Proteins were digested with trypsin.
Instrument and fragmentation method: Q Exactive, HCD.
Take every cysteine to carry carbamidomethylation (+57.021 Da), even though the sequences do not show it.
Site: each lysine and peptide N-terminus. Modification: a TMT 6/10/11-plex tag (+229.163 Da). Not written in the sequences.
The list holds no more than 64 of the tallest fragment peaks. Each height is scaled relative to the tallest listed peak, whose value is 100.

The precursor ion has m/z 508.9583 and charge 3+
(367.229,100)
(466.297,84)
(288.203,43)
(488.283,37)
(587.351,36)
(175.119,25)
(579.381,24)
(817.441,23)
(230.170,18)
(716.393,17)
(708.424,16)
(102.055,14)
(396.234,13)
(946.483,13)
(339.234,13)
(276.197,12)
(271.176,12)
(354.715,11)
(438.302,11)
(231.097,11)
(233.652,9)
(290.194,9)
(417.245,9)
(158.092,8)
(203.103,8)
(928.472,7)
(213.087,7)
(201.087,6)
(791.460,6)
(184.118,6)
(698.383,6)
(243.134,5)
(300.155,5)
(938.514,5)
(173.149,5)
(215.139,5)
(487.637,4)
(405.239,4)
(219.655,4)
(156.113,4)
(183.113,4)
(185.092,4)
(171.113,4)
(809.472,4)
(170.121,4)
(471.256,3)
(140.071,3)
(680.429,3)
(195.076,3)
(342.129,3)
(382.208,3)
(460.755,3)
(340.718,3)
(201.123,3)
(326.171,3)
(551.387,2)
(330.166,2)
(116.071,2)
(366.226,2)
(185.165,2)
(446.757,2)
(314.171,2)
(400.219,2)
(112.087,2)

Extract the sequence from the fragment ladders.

Given a precursor m/z of 508.9583 and a charge of 3+, the neutral mass equals 1523.853 Da.

y series, C-terminal residue first, counted from water plus a proton (19.018):
y1 175.119: +156.101 = R
y2 288.203: +113.084 = L/I
y3 417.245: +129.042 = E
y4 488.283: +71.038 = A
y5 587.351: +99.068 = V
y6 716.393: +129.042 = E
y7 817.441: +101.048 = T
y8 946.483: +129.042 = E
Going from the last y ion to the whole peptide (MH+): 578.38 = an open gap

b ions read from the N-terminal end; the starting point is a proton (1.007):
b1 367.229: +366.222 = H with the terminal +229.16
b2 466.297: +99.068 = V
b3 579.381: +113.084 = L/I
b4 708.424: +129.043 = E
b5 809.472: +101.048 = T
b6 938.514: +129.042 = E

This spectrum was matched to HVLETEVAELR, which has a computed mass of 1523.851 Da. The masses do not tell L from I, so that choice is not read from the ladders.

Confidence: very strong
Marked peaks: 175.119 -> y1, 288.203 -> y2, 417.245 -> y3, 488.283 -> y4, 587.351 -> y5, 716.393 -> y6, 817.441 -> y7, 946.483 -> y8, 367.229 -> b1, 184.118 -> b1++, 466.297 -> b2, 233.652 -> b2++, 579.381 -> b3, 290.194 -> b3++, 708.424 -> b4, 354.715 -> b4++, 809.472 -> b5, 405.239 -> b5++, 938.514 -> b6, 158.092 -> y1-NH3, 271.176 -> y2-NH3, 400.219 -> y3-NH3, 471.256 -> y4-NH3, 698.383 -> y6-H2O, 928.472 -> y8-H2O, 791.460 -> b5-H2O, 396.234 -> b5-H2O++, 460.755 -> b6-H2O++, 339.234 -> a1, 438.302 -> a2, 551.387 -> a3, 680.429 -> a4, 171.113 -> internal VA, 201.087 -> internal AE, 203.103 -> internal ET-CO, 213.087 -> internal ET-H2O, 215.139 -> internal LE-CO, 231.097 -> internal ET, 243.134 -> internal LE, 300.155 -> internal EVA, 314.171 -> internal AEL, 330.166 -> internal TEV, 102.055 -> imm E, 112.087 -> imm R-NH3, 230.170 -> tag ion